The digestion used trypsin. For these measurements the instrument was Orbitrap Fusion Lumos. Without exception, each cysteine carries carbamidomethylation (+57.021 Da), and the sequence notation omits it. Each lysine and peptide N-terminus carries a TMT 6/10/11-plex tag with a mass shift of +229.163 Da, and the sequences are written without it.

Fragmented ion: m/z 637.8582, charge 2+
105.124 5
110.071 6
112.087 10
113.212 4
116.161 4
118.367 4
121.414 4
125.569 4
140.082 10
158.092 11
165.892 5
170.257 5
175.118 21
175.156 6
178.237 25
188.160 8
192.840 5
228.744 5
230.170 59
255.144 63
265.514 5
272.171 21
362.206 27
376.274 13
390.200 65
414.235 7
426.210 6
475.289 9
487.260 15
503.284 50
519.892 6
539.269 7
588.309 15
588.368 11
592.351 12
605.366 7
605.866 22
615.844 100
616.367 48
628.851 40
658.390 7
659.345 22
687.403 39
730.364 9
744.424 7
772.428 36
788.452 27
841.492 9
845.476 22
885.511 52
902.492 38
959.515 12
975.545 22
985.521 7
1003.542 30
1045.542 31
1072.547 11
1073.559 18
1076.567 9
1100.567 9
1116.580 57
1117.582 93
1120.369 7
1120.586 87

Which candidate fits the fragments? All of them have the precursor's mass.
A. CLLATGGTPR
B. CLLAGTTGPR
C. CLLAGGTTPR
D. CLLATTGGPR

A

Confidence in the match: 99%
Fragment ions:
  112.087 immonium R-NH3
  158.092 y1-NH3
  175.118 y1
  230.170 tag ion
  255.144 y2-NH3
  272.171 y2
  362.206 a1
  390.200 b1
  475.289 a2
  487.260 y5
  503.284 b2
  588.309 y6
  588.368 a3
  616.367 b3
  628.851 prec-H2O 2+
  659.345 y7
  687.403 b4
  772.428 y8
  788.452 b5
  845.476 b6
  885.511 y9
  902.492 b7
  975.545 a8
  985.521 b8-H2O
  1003.542 b8